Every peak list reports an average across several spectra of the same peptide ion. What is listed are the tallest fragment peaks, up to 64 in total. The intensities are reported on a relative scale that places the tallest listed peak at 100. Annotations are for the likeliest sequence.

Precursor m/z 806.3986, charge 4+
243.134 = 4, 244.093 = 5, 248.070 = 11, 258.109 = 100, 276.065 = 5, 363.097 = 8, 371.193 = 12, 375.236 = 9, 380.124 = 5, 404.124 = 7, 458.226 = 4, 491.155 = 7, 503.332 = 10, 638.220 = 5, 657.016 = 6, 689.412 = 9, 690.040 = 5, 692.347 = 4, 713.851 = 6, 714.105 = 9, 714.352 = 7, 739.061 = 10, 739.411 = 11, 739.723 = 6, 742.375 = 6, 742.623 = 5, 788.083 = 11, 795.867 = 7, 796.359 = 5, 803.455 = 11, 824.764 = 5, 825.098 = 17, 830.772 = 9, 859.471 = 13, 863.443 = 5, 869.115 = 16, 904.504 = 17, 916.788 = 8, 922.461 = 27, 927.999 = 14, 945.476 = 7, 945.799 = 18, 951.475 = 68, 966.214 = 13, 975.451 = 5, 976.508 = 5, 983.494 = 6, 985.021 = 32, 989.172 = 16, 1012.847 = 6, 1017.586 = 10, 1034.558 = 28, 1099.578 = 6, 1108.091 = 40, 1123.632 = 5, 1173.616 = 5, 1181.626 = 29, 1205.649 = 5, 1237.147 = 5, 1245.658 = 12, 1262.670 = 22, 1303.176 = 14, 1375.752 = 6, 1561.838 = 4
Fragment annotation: 375.236 [y3 +TVR], 503.332 [y4 +K], 689.412 [y5 +W], 803.455 [y6 +N], 904.504 [y7 +T], 1017.586 [y8 +L], 1205.649 [y10 +GM], 1262.670 [y11 +G], 1375.752 [y12 +L], 1561.838 [y13 +W], 859.471 [y14^2 +R], 927.999 [y15^2 +H], 985.021 [y16^2 +N], 657.016 [y16^3], 1034.558 [y17^2 +V], 690.040 [y17^3], 1108.091 [y18^2 +F], 739.061 [y18^3], 1181.626 [y19^2 +F], 788.083 [y19^3], 1245.658 [y20^2 +Q], 830.772 [y20^3], 1303.176 [y21^2 +D], 869.115 [y21^3], 922.461 [y22^3 +C[Carbamidomethyl]], 951.475 [y23^3 +S], 989.172 [y24^3 +L], 1012.847 [y25^3 +A], 258.109 [b3 +DAA], 371.193 [b4 +L], 458.226 [b5 +S], 976.508 [y16-NH3^2], 1099.578 [y18-NH3^2], 1237.147 [y20-NH3^2], 244.093 [int. DQ], 248.070 [int. SC[Carbamidomethyl]], 276.065 [int. C[Carbamidomethyl]D], 363.097 [int. SC[Carbamidomethyl]D], 404.124 [int. C[Carbamidomethyl]DQ], 491.155 [int. SC[Carbamidomethyl]DQ]
Call: DAALSC[Carbamidomethyl]DQFFVNHRWLGGMLTNWKTVR
ID confidence: 99%
Not ruled out: n/a
PTMs: carbamidomethylation on C6
Calculated mass: 3221.5651 Da
Matched intensity: 78%
Bonds covered: 22 of 26
Taxon: Escherichia coli
Residues whose order the peaks leave open: D1-A2, G18-M19, T25-R27

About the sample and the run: The sample comes from Escherichia coli. These are HCD spectra.